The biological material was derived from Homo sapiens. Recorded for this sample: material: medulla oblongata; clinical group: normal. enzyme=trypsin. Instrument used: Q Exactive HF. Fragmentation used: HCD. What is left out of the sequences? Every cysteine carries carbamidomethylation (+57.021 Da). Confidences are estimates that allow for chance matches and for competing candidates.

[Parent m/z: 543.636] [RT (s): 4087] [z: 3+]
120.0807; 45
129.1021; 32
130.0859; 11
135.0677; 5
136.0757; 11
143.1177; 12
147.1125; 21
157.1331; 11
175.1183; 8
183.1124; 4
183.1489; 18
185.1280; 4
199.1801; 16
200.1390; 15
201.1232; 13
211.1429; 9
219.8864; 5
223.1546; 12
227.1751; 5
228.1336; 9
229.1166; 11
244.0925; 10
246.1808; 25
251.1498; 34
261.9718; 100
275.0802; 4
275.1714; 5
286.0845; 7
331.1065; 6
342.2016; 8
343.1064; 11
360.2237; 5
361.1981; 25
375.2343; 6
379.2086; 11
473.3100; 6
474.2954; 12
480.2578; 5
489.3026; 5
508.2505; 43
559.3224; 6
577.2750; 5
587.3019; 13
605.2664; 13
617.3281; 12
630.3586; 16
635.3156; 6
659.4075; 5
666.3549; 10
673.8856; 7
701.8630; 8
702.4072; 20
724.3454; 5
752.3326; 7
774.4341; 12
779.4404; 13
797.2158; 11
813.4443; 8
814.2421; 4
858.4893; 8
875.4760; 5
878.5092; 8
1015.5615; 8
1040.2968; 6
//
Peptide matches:
1. LLNCLHVITLYNR, 0.90
Elemental formula: C73H121N21O19S | Explained intensity: 11% | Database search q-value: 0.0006 | Measured neutral mass: 1627.886 Da | Order not fixed by the main ion series: N3-L5, T9-N12
Peak labels: {"136.0757": "Imm-Y", "175.1183": "y1+", "199.1801": "a2+", "227.1751": "b2+", "666.3549": "y5+", "701.8630": "y11++", "779.4404": "y6+", "878.5092": "y7+", "1015.5615": "y8+"}